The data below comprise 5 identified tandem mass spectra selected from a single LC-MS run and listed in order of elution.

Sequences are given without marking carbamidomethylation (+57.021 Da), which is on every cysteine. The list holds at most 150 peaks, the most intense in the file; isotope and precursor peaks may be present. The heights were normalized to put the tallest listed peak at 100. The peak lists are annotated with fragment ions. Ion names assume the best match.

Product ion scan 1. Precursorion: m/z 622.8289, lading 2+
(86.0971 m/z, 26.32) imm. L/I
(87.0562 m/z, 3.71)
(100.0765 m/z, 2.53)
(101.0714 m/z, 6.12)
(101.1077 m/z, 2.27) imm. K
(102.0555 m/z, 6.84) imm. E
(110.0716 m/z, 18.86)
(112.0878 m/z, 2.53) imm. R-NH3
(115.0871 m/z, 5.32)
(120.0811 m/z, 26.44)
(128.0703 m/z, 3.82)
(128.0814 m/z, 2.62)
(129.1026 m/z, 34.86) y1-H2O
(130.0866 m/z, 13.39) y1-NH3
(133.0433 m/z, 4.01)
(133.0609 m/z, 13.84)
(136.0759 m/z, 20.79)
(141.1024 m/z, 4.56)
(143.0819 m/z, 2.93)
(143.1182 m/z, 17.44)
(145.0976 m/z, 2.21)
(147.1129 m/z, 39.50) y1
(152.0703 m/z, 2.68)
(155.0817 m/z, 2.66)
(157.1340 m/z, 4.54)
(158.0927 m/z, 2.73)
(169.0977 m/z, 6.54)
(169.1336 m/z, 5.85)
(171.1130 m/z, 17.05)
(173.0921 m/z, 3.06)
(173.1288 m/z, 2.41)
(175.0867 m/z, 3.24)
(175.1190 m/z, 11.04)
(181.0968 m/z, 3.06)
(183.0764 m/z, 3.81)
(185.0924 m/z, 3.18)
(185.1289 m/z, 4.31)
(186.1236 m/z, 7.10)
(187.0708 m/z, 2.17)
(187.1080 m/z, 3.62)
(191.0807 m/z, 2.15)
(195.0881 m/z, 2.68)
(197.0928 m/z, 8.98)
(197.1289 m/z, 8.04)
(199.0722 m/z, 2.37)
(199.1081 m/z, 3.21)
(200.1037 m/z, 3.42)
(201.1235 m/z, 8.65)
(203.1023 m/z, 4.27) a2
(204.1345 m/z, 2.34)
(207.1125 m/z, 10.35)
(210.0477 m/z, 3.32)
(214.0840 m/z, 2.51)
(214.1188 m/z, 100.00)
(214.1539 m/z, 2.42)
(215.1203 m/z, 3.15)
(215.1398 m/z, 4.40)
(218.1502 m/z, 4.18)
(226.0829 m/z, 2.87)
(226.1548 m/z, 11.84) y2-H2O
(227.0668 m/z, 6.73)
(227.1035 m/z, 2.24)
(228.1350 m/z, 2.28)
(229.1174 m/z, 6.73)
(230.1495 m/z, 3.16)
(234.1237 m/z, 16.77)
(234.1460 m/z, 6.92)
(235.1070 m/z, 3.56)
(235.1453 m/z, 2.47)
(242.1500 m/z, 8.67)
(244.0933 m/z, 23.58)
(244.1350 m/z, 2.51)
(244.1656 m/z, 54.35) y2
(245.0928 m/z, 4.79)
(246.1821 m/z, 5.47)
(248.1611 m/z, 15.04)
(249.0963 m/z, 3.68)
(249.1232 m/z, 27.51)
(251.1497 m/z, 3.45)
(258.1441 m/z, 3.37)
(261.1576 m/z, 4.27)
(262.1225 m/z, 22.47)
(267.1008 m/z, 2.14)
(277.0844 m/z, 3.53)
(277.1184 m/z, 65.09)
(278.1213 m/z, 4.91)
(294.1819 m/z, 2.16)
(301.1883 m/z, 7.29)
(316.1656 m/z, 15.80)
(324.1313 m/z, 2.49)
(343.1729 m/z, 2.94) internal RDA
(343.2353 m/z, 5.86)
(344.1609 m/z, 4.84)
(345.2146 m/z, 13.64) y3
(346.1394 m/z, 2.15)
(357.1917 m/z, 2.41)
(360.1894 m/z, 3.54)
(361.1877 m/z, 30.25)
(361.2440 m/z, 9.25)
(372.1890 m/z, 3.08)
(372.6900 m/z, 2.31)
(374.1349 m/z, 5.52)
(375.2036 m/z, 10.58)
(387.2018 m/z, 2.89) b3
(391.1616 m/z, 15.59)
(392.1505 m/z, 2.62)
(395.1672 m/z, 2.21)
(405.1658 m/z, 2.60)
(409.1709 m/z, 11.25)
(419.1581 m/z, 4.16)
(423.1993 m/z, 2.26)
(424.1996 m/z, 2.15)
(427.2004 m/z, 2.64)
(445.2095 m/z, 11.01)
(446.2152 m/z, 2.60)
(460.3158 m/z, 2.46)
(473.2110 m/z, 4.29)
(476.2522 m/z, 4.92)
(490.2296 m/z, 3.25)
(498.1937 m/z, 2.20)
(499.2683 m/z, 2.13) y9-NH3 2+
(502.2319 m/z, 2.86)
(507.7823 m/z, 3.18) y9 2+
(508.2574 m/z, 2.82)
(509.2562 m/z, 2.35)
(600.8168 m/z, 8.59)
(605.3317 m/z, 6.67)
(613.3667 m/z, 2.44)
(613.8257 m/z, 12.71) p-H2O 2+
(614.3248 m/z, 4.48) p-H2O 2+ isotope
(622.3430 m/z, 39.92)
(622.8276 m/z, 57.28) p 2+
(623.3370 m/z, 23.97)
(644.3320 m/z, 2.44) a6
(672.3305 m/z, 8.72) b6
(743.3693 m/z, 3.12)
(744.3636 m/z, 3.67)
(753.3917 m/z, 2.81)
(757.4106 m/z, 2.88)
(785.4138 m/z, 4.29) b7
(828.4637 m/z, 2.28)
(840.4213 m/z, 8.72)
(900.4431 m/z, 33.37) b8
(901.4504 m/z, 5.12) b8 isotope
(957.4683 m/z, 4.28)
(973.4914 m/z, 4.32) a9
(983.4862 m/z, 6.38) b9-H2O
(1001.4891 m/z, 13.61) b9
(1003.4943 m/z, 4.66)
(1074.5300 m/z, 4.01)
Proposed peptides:
1. TERDAVIDTPK	very strong, 99%

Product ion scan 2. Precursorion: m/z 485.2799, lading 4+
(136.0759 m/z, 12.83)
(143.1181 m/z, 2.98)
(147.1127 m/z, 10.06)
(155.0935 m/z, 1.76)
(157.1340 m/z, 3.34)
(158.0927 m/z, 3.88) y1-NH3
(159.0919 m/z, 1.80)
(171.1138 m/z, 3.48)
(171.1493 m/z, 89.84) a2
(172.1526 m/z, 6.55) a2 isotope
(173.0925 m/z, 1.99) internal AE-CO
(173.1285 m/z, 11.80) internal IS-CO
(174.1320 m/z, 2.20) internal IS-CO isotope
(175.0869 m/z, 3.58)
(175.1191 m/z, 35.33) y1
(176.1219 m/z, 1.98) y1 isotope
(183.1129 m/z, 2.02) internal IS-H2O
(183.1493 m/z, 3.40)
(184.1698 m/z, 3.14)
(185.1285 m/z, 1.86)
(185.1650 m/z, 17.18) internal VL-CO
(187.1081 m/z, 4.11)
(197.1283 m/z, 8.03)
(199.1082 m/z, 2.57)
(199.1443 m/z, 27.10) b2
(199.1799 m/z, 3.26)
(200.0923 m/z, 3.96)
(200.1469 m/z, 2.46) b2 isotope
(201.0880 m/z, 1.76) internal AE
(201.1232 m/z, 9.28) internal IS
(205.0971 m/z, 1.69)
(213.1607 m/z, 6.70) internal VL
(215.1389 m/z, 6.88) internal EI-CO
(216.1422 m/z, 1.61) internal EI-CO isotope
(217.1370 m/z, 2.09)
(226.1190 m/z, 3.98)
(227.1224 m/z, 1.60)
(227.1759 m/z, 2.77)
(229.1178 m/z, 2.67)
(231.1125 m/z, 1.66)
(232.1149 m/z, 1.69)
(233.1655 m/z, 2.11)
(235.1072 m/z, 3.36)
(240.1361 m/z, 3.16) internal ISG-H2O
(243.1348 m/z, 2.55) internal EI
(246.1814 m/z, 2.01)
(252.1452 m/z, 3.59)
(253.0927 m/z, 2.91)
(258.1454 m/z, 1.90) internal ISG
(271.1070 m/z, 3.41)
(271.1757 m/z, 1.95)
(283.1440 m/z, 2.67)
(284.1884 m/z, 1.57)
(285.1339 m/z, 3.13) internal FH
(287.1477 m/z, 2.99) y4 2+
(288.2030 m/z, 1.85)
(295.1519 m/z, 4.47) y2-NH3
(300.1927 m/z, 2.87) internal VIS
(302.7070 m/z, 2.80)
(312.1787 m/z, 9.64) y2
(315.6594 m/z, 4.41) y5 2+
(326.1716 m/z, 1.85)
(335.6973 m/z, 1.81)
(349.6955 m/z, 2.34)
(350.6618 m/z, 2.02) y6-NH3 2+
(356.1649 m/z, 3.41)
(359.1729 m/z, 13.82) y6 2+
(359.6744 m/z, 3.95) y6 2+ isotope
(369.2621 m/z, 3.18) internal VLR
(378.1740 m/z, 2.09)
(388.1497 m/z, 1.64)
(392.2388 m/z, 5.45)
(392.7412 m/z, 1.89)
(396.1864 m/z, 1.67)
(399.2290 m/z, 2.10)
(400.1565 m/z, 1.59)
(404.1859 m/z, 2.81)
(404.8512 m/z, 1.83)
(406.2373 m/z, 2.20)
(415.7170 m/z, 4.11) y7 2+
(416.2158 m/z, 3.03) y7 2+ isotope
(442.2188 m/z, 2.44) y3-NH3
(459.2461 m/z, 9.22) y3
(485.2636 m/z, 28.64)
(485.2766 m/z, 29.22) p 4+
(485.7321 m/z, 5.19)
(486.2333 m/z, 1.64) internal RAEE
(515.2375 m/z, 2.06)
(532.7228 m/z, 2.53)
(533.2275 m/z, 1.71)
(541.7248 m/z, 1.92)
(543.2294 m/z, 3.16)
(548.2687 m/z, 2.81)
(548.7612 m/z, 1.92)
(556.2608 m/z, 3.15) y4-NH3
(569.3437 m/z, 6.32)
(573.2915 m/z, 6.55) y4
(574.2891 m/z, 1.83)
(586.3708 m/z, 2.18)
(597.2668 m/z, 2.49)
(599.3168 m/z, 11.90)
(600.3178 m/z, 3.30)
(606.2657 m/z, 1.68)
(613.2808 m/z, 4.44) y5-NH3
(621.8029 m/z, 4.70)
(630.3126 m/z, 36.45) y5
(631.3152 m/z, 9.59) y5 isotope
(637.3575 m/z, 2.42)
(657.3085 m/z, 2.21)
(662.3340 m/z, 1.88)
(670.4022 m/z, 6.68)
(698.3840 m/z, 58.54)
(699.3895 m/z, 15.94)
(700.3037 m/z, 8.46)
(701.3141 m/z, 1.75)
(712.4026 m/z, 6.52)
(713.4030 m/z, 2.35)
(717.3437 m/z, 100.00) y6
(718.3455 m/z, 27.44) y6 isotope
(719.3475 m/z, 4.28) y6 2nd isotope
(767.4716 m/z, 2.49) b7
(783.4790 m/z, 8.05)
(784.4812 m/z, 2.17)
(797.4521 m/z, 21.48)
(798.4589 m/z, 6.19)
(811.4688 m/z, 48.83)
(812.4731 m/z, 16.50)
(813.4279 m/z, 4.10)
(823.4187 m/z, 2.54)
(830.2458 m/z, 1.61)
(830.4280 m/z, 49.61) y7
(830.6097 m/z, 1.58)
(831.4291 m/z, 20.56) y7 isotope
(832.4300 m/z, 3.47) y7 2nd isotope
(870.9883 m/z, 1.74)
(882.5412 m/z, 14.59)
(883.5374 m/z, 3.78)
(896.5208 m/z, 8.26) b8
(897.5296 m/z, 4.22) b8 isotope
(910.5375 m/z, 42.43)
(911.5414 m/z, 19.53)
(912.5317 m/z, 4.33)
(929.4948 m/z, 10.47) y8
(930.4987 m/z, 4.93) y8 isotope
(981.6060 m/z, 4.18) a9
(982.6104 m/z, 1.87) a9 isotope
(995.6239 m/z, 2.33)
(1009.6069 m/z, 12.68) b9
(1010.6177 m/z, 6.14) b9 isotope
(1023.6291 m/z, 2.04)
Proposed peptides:
1. VVVLRAEEIVISGNFHR	very strong, 99%

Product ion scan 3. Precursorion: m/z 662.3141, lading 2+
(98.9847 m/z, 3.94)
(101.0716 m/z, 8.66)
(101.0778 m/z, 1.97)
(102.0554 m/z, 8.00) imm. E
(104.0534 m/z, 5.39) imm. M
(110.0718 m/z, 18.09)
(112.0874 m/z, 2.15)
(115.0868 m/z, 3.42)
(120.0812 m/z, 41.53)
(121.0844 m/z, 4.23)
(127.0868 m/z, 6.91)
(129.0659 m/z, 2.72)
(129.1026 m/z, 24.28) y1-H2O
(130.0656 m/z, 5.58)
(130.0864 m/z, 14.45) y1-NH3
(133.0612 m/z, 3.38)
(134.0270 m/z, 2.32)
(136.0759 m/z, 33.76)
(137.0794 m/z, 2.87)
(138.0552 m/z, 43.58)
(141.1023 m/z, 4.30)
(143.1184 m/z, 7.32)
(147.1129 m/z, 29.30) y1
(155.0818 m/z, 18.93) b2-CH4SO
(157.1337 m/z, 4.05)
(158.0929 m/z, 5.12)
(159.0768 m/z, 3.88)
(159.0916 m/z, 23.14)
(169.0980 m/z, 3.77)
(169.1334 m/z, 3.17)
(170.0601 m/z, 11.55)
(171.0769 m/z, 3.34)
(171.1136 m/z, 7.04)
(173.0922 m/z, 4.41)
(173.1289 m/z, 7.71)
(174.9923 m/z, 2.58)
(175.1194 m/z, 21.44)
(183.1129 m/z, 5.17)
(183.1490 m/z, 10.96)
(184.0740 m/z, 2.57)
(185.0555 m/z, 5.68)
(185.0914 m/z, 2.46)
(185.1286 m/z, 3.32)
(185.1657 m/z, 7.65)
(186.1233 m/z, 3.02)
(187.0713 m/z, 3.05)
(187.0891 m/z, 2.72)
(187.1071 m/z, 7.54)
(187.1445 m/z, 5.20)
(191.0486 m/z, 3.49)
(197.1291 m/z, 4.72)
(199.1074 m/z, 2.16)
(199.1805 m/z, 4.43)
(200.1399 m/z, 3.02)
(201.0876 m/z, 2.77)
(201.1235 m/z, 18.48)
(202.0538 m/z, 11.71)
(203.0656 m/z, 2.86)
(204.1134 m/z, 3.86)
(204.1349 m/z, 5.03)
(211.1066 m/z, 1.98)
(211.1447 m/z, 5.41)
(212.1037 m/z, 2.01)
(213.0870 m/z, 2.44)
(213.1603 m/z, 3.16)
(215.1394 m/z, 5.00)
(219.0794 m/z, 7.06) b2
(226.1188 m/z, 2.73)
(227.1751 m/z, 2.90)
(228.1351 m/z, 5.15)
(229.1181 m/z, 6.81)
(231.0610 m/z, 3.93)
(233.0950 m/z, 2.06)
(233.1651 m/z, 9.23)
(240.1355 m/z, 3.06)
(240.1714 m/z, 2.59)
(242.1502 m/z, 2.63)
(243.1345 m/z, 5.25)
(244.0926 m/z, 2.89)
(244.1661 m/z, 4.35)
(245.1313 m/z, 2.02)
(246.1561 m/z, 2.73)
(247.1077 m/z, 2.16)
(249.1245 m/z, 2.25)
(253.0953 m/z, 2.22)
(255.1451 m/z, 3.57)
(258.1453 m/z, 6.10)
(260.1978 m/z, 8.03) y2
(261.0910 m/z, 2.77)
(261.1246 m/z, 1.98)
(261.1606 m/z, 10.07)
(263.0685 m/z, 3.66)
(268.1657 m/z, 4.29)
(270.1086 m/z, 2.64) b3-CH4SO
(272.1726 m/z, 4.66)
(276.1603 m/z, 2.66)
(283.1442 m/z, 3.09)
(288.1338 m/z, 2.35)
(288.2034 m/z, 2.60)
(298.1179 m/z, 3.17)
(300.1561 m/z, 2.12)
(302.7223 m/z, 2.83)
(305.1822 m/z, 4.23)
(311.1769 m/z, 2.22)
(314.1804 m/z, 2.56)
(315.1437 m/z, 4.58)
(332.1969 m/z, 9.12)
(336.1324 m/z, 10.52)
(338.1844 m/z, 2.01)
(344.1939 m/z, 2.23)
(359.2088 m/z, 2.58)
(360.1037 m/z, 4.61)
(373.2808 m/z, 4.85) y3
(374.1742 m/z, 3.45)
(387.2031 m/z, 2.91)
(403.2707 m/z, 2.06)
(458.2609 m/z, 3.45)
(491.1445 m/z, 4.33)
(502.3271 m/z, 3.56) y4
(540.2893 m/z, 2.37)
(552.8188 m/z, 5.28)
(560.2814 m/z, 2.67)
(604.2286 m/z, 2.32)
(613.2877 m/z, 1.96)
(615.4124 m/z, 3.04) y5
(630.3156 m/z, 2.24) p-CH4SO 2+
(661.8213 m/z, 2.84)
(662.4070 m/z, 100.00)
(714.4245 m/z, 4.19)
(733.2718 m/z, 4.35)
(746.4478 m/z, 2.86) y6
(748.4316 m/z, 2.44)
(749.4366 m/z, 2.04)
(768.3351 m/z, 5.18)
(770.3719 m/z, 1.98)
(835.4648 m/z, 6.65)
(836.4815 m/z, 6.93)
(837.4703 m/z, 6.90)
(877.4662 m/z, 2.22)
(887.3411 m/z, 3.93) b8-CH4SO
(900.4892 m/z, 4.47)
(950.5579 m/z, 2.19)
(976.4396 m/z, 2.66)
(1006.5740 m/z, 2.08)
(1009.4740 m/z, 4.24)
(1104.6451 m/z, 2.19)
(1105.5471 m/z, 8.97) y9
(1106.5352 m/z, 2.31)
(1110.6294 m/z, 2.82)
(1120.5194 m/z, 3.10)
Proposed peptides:
1. AM[Oxidation]DDEMLEIIK	strong, 90%

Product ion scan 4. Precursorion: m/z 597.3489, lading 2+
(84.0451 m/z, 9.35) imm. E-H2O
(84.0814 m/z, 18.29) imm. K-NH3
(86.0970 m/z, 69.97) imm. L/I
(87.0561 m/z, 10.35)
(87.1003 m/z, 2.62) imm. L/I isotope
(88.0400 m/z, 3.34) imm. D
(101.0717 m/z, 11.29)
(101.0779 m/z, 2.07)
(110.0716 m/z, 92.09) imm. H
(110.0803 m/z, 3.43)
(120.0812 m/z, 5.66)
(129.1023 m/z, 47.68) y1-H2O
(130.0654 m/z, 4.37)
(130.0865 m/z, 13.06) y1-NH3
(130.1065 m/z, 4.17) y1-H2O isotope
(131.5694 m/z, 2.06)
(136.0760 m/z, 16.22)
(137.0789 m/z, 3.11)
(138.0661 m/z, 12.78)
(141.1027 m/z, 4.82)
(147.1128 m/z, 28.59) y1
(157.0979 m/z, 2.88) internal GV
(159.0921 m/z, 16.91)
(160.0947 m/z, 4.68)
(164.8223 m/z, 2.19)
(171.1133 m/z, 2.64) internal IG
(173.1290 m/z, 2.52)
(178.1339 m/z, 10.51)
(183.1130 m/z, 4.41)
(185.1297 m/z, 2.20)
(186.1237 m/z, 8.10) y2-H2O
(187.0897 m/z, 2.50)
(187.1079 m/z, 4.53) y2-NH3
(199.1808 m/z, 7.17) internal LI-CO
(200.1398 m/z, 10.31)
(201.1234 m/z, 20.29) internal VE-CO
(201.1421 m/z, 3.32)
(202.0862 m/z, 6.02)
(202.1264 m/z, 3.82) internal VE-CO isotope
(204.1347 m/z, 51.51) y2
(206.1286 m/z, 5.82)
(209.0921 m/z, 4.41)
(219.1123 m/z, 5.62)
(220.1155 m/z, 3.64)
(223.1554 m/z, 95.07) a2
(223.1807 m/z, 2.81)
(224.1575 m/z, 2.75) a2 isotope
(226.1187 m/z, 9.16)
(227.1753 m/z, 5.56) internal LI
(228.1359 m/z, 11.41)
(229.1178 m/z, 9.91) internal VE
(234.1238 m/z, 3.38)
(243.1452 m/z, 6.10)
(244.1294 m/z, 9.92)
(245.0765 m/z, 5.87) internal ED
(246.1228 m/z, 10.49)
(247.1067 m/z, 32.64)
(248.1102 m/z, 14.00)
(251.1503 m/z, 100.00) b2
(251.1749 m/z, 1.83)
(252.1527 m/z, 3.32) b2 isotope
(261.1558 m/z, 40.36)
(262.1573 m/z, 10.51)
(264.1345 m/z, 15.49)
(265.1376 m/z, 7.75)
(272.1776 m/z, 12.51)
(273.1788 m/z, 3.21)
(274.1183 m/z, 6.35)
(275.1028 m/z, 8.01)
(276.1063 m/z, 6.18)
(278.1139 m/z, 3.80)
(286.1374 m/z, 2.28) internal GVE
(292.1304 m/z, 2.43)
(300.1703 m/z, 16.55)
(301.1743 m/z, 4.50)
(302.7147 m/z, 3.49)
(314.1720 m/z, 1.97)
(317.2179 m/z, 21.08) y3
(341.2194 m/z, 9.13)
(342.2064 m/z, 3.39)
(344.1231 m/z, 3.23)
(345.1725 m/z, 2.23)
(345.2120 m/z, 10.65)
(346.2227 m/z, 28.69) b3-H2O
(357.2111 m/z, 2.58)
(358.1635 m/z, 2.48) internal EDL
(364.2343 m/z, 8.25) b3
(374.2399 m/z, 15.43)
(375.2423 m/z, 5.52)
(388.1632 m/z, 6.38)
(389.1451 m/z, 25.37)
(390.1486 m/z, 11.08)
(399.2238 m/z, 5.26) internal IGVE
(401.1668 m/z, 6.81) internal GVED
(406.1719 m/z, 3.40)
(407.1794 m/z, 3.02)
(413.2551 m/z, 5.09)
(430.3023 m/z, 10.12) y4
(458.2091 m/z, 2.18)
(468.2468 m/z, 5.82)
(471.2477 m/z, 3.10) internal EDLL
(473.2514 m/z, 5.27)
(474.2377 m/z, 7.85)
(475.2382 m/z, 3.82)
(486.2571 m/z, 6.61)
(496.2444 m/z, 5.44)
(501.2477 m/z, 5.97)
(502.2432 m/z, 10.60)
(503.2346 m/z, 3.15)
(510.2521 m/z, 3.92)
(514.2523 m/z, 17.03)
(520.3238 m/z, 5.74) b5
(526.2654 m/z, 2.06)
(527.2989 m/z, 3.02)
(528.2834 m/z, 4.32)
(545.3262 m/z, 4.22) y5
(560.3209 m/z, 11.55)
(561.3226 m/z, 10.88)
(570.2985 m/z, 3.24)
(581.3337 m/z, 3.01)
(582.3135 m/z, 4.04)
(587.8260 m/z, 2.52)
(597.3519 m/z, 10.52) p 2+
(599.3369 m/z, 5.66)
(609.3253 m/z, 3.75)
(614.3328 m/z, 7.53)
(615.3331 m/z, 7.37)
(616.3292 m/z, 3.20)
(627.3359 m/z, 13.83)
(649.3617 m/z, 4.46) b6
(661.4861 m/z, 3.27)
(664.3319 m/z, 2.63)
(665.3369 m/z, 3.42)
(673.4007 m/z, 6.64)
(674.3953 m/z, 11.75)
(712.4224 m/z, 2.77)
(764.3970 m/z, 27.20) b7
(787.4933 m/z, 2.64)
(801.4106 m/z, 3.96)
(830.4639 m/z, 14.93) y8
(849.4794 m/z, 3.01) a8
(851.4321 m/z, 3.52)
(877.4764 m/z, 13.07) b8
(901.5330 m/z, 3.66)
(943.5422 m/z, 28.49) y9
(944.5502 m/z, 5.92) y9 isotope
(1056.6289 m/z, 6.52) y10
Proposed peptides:
1. HLIGVEDLLGK	very strong, 99%
Probable co-eluting peptide: QYNIIWLNK (2+, m/z 596.33): y2 (261.1558), b2 (292.1304), y3 (374.2399), b3 (406.1719), y4 (560.3209), y5 (673.4007)

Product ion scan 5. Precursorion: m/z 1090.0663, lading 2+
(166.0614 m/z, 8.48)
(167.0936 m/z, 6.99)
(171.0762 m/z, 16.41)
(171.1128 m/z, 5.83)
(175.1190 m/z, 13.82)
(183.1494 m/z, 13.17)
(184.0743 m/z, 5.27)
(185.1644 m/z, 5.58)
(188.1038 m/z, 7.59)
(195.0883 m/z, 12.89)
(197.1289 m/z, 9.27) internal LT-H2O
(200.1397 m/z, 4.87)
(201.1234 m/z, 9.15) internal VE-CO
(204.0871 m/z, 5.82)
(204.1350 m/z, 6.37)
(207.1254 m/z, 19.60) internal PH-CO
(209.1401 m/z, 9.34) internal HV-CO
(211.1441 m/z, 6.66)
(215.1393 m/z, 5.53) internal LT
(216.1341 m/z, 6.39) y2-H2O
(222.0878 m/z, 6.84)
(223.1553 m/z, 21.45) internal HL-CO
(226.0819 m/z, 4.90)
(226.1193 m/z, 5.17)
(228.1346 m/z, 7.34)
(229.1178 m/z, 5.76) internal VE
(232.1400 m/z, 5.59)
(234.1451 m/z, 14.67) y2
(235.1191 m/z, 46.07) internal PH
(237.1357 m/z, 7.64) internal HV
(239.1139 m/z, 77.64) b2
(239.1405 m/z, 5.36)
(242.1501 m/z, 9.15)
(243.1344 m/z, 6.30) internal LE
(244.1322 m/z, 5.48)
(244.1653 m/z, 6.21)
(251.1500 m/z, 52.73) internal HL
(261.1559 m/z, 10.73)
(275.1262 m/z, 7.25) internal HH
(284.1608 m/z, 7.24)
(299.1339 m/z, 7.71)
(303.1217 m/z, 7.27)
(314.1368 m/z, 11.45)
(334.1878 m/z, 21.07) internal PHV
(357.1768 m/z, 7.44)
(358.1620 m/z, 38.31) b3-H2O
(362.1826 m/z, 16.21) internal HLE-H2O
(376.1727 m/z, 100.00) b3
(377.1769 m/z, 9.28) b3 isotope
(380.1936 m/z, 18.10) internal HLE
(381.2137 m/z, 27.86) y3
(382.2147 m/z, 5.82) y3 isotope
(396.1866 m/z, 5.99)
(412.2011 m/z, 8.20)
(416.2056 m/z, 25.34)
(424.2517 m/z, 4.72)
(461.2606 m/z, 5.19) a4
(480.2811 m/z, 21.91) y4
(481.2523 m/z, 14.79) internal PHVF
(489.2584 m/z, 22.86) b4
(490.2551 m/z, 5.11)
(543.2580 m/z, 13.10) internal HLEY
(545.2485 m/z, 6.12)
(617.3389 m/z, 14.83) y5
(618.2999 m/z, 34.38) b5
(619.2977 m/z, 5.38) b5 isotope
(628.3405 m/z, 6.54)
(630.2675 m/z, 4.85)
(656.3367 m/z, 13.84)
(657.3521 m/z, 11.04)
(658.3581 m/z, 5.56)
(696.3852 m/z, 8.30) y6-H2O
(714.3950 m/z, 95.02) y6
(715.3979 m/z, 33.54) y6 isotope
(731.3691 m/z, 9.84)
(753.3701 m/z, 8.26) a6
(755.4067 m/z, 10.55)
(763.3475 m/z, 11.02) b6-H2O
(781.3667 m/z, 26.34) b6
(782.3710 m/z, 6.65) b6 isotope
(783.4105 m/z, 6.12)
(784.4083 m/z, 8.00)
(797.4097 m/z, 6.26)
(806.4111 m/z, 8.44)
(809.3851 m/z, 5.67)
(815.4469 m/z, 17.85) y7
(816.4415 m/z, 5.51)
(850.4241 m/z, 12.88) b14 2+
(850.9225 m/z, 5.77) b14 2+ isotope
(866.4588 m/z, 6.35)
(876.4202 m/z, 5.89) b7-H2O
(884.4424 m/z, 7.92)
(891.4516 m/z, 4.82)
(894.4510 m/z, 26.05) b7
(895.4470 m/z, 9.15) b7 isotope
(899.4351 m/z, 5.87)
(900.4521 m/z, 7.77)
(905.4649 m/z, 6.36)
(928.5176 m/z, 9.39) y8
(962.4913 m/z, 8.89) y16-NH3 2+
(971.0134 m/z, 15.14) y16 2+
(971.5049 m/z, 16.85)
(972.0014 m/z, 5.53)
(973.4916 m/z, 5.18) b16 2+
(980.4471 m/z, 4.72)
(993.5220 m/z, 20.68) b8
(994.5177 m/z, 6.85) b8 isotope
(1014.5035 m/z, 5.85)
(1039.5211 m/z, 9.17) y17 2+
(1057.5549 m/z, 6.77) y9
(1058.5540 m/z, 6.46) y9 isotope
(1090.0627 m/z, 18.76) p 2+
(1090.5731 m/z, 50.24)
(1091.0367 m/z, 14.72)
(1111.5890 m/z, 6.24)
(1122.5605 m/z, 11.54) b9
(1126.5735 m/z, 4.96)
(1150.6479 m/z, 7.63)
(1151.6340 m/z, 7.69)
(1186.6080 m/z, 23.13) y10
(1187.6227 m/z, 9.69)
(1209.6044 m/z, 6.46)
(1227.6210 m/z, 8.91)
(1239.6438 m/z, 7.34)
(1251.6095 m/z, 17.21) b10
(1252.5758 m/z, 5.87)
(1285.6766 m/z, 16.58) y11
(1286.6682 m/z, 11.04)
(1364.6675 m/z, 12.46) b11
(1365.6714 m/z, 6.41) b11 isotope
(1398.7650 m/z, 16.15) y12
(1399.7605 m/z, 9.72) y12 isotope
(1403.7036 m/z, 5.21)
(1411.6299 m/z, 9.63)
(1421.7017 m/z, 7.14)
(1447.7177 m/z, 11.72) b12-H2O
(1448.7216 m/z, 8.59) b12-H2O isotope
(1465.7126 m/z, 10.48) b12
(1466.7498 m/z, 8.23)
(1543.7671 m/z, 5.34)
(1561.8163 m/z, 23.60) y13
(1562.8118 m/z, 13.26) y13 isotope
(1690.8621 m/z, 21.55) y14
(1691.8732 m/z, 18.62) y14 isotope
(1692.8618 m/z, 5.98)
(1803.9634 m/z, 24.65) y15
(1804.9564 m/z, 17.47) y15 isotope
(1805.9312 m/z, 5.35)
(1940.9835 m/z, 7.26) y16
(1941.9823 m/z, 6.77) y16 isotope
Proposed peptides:
1. THHLEYLVEELTPHVFSK	very strong, 99%

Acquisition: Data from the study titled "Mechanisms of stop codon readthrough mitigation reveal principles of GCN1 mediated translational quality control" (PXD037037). Organisms in this study: Caenorhabditis elegans and Homo sapiens. The sample was digested using trypsin. Peptides were fragmented with HCD and the spectra were recorded on Q Exactive HF.